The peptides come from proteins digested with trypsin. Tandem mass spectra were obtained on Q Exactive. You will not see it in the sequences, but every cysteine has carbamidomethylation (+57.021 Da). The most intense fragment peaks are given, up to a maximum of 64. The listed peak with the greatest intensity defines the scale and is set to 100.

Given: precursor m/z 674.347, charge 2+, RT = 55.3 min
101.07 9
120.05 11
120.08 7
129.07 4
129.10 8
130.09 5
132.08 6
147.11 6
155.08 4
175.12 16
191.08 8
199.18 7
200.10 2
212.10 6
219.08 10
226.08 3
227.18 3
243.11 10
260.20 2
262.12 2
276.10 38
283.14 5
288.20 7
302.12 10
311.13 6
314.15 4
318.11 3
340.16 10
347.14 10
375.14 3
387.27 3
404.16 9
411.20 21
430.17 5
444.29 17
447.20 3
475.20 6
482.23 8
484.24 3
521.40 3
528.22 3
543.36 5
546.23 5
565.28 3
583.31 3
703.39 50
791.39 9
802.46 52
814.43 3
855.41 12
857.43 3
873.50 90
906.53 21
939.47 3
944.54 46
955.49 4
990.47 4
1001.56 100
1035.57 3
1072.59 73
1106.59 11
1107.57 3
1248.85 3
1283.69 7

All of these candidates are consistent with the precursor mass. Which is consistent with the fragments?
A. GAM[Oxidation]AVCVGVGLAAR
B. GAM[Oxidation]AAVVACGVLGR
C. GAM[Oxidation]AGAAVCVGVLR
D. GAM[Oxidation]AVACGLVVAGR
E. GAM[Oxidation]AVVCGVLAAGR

C, that is, GAM[Oxidation]AGAAVCVGVLR.

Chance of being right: 99%
Marked peaks:
m/z 175.12: y1 +R
m/z 288.20: y2 +L
m/z 387.27: y3 +V
m/z 444.29: y4 +G
m/z 543.36: y5 +V
m/z 703.39: y6 +C
m/z 802.46: y7 +V
m/z 873.50: y8 +A
m/z 944.54: y9 +A
m/z 1001.56: y10 +G
m/z 1072.59: y11 +A
m/z 129.07: b2 +GA
m/z 276.10: b3 +M[Oxidation]
m/z 347.14: b4 +A
m/z 404.16: b5 +G
m/z 475.20: b6 +A
m/z 546.23: b7 +A
m/z 212.10: b3-CH4SO
m/z 283.14: b4-CH4SO
m/z 340.16: b5-CH4SO
m/z 411.20: b6-CH4SO
m/z 482.23: b7-CH4SO
m/z 528.22: b7-H2O
m/z 101.07: a2
m/z 447.20: a6
m/z 191.08: internal-AM[Oxidation]-CO
m/z 200.10: internal-AGA
m/z 219.08: internal-AM[Oxidation]